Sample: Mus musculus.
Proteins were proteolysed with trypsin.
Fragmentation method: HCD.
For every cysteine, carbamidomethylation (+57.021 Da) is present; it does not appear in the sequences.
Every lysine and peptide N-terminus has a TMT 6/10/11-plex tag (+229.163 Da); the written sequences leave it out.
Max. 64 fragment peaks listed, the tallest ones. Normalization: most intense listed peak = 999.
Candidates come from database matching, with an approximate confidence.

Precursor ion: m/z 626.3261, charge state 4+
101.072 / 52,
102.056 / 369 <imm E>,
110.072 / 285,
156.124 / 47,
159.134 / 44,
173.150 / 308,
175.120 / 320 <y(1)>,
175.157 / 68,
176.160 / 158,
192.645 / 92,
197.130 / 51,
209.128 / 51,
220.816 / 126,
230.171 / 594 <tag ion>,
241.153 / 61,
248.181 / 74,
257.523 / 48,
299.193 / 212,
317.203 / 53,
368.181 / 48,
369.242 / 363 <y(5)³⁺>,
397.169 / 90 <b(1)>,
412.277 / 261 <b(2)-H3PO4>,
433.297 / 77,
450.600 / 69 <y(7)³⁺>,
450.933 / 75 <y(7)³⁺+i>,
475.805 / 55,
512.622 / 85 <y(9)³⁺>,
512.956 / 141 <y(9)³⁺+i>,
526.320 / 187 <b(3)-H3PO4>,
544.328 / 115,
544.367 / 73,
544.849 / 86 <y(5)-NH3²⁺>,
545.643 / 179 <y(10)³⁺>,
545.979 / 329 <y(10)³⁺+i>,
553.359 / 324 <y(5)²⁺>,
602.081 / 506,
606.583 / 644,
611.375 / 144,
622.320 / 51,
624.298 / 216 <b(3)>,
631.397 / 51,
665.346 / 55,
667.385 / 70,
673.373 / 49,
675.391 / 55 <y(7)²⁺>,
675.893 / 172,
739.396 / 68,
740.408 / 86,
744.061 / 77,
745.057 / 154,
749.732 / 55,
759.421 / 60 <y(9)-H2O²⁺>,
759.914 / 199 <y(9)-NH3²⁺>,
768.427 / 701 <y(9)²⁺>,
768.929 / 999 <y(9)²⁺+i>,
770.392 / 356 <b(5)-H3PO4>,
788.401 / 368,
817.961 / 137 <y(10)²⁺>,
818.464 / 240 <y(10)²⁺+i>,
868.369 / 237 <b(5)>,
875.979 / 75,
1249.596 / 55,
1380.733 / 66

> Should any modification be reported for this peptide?
Yes, namely phosphorylation on S1.

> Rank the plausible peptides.
1. S[Phospho]LNEDVGEEDSEKKR (prob. 99%)